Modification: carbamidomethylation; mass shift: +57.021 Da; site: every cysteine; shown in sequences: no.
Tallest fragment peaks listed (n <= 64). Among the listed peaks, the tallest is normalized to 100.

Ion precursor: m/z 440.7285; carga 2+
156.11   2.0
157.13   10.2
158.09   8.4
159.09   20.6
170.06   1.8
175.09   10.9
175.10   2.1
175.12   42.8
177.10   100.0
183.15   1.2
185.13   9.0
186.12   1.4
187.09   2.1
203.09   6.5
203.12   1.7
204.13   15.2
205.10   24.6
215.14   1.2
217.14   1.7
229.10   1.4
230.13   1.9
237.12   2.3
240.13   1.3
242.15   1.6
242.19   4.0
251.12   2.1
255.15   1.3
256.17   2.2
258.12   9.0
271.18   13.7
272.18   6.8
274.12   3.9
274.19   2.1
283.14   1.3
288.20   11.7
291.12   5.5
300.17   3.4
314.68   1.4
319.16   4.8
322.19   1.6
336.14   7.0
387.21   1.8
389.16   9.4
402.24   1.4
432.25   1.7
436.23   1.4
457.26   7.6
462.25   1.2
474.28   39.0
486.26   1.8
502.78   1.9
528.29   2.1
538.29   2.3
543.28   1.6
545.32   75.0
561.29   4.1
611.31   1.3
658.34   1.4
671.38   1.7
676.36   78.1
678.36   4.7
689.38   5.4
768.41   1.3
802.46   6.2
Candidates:
* GFMAWLR (prob. 0.99)
Modifications: none | Intensity explained: 79% | Bonds covered: 5 of 6 | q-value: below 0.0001 | Source protein: Phospholipid/glycerol acyltransferase domain-containing protein (SPO0716, Q5LVI5) | Residues: 281-287 | Protein's organism: Ruegeria pomeroyi | Observed mass: 879.442 Da
Fragment ions: 175.12 is y1 | 288.20 is y2 | 474.28 is y3 | 545.32 is y4 | 676.36 is y5 | 205.10 is b2 | 336.14 is b3 | 158.09 is y1-NH3 | 271.18 is y2-NH3 | 457.26 is y3-NH3 | 528.29 is y4-NH3 | 187.09 is b2-H2O | 389.16 is b4-H2O | 177.10 is a2 | 175.09 is internal MA-CO | 203.09 is internal MA | 230.13 is internal AW-CO | 258.12 is internal AW | 272.18 is internal WL-CO | 300.17 is internal WL | 159.09 is immonium W
Probably mixed in: GAIAAMLKELDGK (3+), giving 204.13 is y2 | 242.15 is b3 | 319.16 is y3 | 432.25 is y4 | 561.29 is y5 | 689.38 is y6 | 802.46 is y7

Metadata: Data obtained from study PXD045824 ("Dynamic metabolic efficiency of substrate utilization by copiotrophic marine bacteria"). The study covers Alteromonas macleodii and Ruegeria pomeroyi DSS-3. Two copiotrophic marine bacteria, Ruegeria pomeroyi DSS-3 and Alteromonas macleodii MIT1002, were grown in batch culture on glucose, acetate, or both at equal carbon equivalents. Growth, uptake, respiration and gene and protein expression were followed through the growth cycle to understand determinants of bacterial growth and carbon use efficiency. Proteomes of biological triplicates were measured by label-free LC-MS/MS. Sample details: strain: DSS-3; material: cells; medium: glucose + acetate. Enzymatic digestion was performed using trypsin. Note that the instrument was Orbitrap Fusion.